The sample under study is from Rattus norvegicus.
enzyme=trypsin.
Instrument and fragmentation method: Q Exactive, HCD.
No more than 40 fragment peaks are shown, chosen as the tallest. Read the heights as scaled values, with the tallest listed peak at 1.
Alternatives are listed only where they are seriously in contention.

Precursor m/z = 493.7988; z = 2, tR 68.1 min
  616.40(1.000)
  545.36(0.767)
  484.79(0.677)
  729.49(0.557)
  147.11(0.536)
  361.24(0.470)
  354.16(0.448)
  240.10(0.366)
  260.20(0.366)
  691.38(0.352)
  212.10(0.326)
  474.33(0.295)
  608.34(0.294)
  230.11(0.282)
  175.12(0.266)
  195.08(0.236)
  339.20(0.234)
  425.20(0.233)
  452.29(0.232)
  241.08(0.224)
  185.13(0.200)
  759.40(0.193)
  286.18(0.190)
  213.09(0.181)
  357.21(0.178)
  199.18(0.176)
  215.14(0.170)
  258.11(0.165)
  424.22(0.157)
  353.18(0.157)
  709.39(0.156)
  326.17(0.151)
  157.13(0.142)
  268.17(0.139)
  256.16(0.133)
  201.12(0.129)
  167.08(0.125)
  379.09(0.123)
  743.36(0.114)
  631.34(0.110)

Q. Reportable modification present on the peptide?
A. No, there is none to report.

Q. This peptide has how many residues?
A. The peptide has 9 residues.

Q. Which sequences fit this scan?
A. QELAALTLK
Confidence: 0.99
Could also be: n/a

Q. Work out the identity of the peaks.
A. 147.11 y1 | 157.13 internal LA-CO | 185.13 internal LA | 215.14 internal LT | 230.11 a2 | 240.10 b2-H2O | 241.08 b2-NH3 | 256.16 internal LAA | 258.11 b2 | 260.20 y2 | 268.17 internal ALT-H2O | 286.18 internal ALT | 353.18 b3-H2O | 354.16 b3-NH3 | 357.21 internal AALT | 361.24 y3 | 424.22 b4-H2O | 425.20 b4-NH3 | 474.33 y4 | 484.79 p-H2O++ | 545.36 y5 | 608.34 b6-H2O | 616.40 y6 | 709.39 b7-H2O | 729.49 y7